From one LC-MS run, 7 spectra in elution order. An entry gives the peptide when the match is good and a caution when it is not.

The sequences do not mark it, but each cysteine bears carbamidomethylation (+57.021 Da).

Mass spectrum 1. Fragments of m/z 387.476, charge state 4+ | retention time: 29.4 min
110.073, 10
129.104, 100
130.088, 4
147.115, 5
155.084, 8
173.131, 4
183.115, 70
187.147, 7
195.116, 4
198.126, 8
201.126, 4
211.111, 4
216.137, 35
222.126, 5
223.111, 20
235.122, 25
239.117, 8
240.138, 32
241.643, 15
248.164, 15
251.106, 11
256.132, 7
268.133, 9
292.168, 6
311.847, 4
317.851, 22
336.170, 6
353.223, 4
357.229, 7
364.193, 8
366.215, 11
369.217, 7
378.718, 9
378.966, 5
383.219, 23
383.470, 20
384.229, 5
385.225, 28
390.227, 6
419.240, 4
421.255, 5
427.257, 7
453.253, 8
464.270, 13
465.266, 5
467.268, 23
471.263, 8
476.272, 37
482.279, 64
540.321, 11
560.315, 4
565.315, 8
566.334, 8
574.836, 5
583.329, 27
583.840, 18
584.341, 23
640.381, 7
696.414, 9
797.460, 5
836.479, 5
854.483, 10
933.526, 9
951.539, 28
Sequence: GQ[Ammonia-loss]VLSKPGTITPHTK - leaning, 70%
Ions assigned: y1-H2O at 129.104, internal Q[Ammonia-loss]V-CO at 183.115, y4 at 482.279, y9^2+ at 476.272, internal SK at 216.137, a3 at 240.138, y9 at 951.539, y3 at 385.225, y5 at 583.329, internal PH at 235.122, parent-NH3^4+ at 383.219, y11^2+ iso1 at 584.341, y9-H2O^2+ at 467.268, y9^3+ at 317.851, parent-NH3^4+ iso1 at 383.470, y11^2+ at 583.840, y4^2+ at 241.643, y2 at 248.164, y4-H2O at 464.270, y10^2+ at 540.321, b3-NH3 at 251.106, y8 at 854.483, imm. H at 110.073, y6 at 696.414, b3 at 268.133, y9-H2O at 933.526, internal SK-H2O at 198.126, b4-NH3 at 364.193, internal PG at 155.084, y5-H2O at 565.315, internal HT at 239.117, internal PGTI at 369.217, internal PGT at 256.132, y12^2+ at 640.381, y12^3+ at 427.257, y5^2+ at 292.168, y7-H2O^2+ at 390.227, internal TPH at 336.170, y1 at 147.115, internal KPGT at 384.229, y11-H2O^2+ at 574.836, y7 at 797.460, y8-H2O at 836.479, internal LS-CO at 173.131, y5^3+ at 195.116, internal LS at 201.126, y1-NH3 at 130.088, internal Q[Ammonia-loss]V at 211.111

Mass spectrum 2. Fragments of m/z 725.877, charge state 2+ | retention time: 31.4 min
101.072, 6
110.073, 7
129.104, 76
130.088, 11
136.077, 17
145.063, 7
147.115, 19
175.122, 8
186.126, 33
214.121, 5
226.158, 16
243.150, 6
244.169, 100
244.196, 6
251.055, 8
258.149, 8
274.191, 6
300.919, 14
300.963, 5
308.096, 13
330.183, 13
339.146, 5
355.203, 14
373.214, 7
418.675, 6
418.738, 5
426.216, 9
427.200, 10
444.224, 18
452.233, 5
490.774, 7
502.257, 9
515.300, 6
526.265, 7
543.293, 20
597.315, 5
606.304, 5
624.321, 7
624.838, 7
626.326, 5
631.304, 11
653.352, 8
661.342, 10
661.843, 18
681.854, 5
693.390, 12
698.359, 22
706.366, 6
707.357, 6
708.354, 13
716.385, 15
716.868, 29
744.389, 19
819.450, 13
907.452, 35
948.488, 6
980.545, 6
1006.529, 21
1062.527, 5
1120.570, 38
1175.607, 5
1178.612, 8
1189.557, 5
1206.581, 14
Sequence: SGGKNVYLEEEPK with an M+1 precursor - confident, 99%
Ions assigned: y2 at 244.169, y1-H2O at 129.104, y9 at 1120.570, y7 at 907.452, internal GK at 186.126, parent-NH3^2+ at 716.868, y8 at 1006.529, b6 at 543.293, y1 at 147.115, y6 at 744.389, b5 at 444.224, imm. Y at 136.077, y2-H2O at 226.158, y3-H2O at 355.203, b11 at 1206.581, b8 at 819.450, b4 at 330.183, y5 at 631.304, y1-NH3 at 130.088, b5-NH3 at 427.200, b5-H2O at 426.216, y4 at 502.257, y11^2+ at 653.352, b2 at 145.063, b6-NH3 at 526.265, y3 at 373.214, y10^2+ at 624.838, internal KN at 243.150, b9 at 948.488, b7 at 706.366, a6 at 515.300, y12^2+ at 681.854, b11-NH3 at 1189.557, internal NV at 214.121

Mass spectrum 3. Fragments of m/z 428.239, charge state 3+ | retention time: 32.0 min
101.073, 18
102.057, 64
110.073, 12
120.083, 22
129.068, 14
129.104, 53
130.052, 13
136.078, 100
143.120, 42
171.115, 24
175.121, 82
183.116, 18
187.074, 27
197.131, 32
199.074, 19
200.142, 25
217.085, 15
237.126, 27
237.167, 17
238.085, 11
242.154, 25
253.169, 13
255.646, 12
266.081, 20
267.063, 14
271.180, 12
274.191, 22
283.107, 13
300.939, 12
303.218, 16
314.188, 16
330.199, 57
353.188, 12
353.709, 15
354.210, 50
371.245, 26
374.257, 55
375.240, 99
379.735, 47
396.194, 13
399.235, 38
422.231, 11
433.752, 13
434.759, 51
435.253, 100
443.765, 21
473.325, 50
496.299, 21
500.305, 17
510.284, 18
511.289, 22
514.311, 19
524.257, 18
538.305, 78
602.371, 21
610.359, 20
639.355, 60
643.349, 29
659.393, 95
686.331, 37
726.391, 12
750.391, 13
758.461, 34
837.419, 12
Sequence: N[Ammonia-loss]GEIQVGEVAKR - leaning, 70%
Ions assigned: y8-NH3^2+ at 435.253, y6 at 659.393, y1 at 175.121, imm. E at 102.057, y6^2+ at 330.199, y3 at 374.257, y8-H2O^2+ at 434.759, y4 at 473.325, y7^2+ at 379.735, y7 at 758.461, y8^2+ at 443.765, y5 at 602.371, b3-H2O at 266.081, imm. Q at 101.073, y9^2+ at 500.305, y4^2+ at 237.167, y2 at 303.218, b3-NH3 at 267.063, parent-H2O^3+ at 422.231

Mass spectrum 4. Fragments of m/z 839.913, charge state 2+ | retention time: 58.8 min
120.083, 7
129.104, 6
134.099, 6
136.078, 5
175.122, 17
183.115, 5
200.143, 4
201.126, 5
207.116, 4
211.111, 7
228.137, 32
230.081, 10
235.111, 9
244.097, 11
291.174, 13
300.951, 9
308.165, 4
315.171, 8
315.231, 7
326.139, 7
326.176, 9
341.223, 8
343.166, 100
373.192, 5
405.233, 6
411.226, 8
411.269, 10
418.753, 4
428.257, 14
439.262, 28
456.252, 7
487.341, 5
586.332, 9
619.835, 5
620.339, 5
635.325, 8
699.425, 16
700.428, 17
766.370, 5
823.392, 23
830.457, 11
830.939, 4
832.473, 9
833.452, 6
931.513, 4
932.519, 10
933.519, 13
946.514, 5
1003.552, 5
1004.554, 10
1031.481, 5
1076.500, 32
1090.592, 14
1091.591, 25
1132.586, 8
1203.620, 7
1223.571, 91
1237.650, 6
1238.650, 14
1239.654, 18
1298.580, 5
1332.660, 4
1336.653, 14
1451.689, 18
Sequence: INDIFN[Ammonia-loss]GVGMTEMVR - leaning, 70%
Ions assigned: b3 at 343.166, y11 at 1223.571, b2 at 228.137, y10 at 1076.500, y7 at 823.392, y13 at 1451.689, y1 at 175.122, a4 at 428.257, y12 at 1336.653, internal ND at 230.081, a3 at 315.171, y5 at 635.325, b3-NH3 at 326.139, b2-NH3 at 211.111, b4 at 456.252, imm. F at 120.083, y3 at 405.233, y6 at 766.370, a2 at 200.143

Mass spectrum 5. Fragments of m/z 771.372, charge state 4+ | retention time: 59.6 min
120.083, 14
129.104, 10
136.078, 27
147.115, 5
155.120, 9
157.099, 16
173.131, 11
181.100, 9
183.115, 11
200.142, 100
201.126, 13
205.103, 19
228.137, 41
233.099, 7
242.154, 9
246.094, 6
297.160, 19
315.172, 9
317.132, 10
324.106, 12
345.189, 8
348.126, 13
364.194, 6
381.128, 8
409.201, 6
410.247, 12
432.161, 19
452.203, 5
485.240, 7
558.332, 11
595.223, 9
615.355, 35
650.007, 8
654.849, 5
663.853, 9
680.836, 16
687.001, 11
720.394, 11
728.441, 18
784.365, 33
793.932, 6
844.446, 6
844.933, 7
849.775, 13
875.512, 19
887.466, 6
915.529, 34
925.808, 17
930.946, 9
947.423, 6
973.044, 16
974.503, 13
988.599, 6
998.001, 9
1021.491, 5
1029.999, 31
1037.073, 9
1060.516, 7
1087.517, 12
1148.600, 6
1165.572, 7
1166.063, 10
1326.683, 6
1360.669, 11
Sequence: NISLYCGVDPTGDSM[Oxidation]HIGHLIPFMMMK with an M+2 precursor - leaning, 80%; or NISLYCGVDPTGDSMHIGH[Oxidation]LIPFMMMK with an M+2 precursor - doubtful, 5%
Localization is not certain.
Ions assigned (best match): a2 at 200.142, b2 at 228.137, y6 at 784.365, y18^2+ at 1029.999, imm. Y at 136.078, b3-H2O at 297.160, y3^2+ at 205.103, internal CGVD at 432.161, internal GV at 157.099, imm. F at 120.083, internal IS at 201.126, y19^2+ at 1087.517, internal YC at 324.106, b4-H2O at 410.247, internal IS-CO at 173.131, internal IS-H2O at 183.115, y18^3+ at 687.001, y1-H2O at 129.104, internal CGV at 317.132, y18-CH4SO^2+ at 998.001, b3 at 315.172, y16^2+ at 930.946, internal YCG at 381.128, y3 at 409.201, internal SLY at 364.194, y18-NH3^2+ at 1021.491, y1 at 147.115

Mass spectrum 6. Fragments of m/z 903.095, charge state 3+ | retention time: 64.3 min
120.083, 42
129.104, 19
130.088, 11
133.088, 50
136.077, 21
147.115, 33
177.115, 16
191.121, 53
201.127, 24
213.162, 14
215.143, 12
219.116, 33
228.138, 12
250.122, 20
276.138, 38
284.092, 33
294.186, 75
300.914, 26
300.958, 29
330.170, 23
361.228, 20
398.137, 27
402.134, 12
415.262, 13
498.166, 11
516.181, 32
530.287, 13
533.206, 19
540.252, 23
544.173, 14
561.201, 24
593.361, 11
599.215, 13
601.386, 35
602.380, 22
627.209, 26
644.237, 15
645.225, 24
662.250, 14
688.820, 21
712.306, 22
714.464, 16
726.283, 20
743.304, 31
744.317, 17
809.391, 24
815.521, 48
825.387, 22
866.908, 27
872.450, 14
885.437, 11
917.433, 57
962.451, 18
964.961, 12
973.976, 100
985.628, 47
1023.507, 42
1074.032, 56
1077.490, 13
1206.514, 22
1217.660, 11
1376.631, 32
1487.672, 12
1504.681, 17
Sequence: D[Dehydrated]GENYTVLTDIQGLEDHLGDMDFK - tentative, 60%; or DGE[Dehydrated]NYTVLTDIQGLEDHLGDMDFK - doubtful, 30%
Localization is not certain.
Ions assigned (best match): y17^2+ at 973.976, y2 at 294.186, y16^2+ at 917.433, y19^2+ at 1074.032, imm. F at 120.083, y18^2+ at 1023.507, b3 at 284.092, y1 at 147.115, y12 at 1376.631, b7-H2O at 743.304, y15^2+ at 866.908, b4 at 398.137, b6-NH3 at 645.225, y14^2+ at 809.391, internal TV at 201.127, b5 at 561.201, y4 at 540.252, internal LTD at 330.170, y10 at 1206.514, y6 at 712.306, y7 at 825.387, y12^2+ at 688.820, imm. Y at 136.077, y1-H2O at 129.104, a5 at 533.206, y8 at 962.451, y13 at 1504.681, b6-H2O at 644.237, b6 at 662.250, b5-NH3 at 544.173, internal VL at 213.162, y9 at 1077.490, internal TVLT at 415.262, y13-NH3 at 1487.672, y17-H2O^2+ at 964.961, internal LT at 215.143, y1-NH3 at 130.088

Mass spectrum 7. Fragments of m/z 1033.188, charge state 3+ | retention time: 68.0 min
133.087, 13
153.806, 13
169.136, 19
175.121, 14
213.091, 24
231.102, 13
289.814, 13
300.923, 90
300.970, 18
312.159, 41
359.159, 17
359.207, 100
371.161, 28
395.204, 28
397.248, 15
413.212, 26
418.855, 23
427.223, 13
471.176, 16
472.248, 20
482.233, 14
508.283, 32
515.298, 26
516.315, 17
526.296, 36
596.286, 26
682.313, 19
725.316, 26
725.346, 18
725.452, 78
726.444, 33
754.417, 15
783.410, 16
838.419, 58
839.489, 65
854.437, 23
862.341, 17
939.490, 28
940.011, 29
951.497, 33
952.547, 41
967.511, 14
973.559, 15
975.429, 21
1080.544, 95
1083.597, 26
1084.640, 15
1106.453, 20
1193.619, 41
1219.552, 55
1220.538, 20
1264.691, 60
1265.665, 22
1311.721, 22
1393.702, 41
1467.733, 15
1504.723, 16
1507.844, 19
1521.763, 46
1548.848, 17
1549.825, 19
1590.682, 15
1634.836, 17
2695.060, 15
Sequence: IMPEEDM[Oxidation]PFLPDGTPVDIMLNPLGVPSR with an M+1 precursor - leaning, 65%; or IM[Oxidation]PEEDMPFLPDGTPVDIMLNPLGVPSR with an M+1 precursor - doubtful, 25%
Localization is not certain.
Ions assigned (best match): y3 at 359.207, y7 at 725.452, y8 at 839.489, b10 at 1219.552, internal PVD at 312.159, y9 at 952.547, y18^2+ at 939.490, internal PDGT at 371.161, y5 at 515.298, y10 at 1083.597, y12 at 1311.721, b9 at 1106.453, y14 at 1507.844, b7 at 862.341, internal PEED at 471.176, y14^2+ at 754.417, y1 at 175.121

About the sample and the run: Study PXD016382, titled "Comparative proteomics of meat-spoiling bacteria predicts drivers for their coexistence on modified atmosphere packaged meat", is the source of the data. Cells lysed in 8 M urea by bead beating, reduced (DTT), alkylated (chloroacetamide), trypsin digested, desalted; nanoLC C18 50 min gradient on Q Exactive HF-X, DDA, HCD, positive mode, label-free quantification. Conditions of this sample: material: bacterial cells; medium: meat simulation medium; time: exponential growth phase. Cleaved with trypsin. Instrument and fragmentation method: Q Exactive HF-X, HCD.